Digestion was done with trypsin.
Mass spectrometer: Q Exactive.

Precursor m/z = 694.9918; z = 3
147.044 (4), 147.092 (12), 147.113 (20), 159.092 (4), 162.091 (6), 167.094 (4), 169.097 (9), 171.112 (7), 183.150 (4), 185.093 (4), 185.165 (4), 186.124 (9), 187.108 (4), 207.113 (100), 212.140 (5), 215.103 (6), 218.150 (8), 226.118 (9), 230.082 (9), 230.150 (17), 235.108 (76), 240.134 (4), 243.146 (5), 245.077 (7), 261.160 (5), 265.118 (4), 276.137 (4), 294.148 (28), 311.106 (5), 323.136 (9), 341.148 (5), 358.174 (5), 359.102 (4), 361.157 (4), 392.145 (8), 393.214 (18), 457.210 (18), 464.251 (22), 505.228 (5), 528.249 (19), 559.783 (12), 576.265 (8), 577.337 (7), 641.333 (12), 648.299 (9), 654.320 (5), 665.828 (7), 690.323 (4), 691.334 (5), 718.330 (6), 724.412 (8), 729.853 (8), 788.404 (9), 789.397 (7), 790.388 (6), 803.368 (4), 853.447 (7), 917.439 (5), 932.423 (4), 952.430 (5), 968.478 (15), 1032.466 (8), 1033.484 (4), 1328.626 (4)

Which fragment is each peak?
ion	m/z
y1	147.113
y2	294.148
y3	457.210
y4	528.249
y5	641.333
y6	788.404
y7	917.439
y8	1032.466
b2	235.108
b6	691.334
b8	952.430
y2-CH4SO	230.150
y2-H2O	276.137
y3-CH4SO	393.214
y4-CH4SO	464.251
y5-CH4SO	577.337
y7-CH4SO	853.447
y8-CH4SO	968.478
y11-CH4SO	1328.626
b9-H2O	1033.484
a2	207.113
int(AV)	171.112
int(VD-CO)	187.108
int(VD)	215.103
int(NK)	243.146
int(DE)	245.077
int(FL)	261.160
int(YM(ox))	311.106
int(DNK)	358.174
int(M(ox)NV)	361.157
int(DEF)	392.145
int(DEFL)	505.228

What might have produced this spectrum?
YAVDNKM(ox)NVDEFLAYM(ox)K, 99%

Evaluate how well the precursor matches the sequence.
The theoretical m/z is 694.9885, which gives an error of +4.7 ppm.